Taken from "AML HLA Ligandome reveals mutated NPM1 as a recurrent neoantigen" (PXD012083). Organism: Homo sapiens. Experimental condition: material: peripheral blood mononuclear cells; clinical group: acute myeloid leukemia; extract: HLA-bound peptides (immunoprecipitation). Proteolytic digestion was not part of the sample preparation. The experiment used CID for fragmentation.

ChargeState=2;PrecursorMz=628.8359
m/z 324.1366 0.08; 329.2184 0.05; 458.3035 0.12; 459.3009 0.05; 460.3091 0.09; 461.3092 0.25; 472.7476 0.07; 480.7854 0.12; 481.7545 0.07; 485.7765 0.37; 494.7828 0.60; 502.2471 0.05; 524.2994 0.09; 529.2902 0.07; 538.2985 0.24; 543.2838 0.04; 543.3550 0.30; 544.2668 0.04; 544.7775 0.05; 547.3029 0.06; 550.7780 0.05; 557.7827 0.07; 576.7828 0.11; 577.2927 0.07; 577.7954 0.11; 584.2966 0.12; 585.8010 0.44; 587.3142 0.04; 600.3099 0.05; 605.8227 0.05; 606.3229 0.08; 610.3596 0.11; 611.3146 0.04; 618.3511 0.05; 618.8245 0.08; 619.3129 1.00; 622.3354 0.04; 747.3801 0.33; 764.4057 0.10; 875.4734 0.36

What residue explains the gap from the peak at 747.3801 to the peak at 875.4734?
The residue matching the gap of 128.0933 is lysine (K), residue mass 128.0950.

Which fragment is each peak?
543.28 b5
600.31 b6 +G
747.38 b7 +F
875.47 b8 +K
494.78 b9²⁺ +I
538.30 b10²⁺ +S
485.78 b9-H2O²⁺
529.29 b10-H2O²⁺
329.22 KIS internal

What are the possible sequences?
* RSLEGGFKISY - 0.99

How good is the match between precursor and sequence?
Compared with the calculated m/z (628.8353), the error amounts to +0.9 ppm.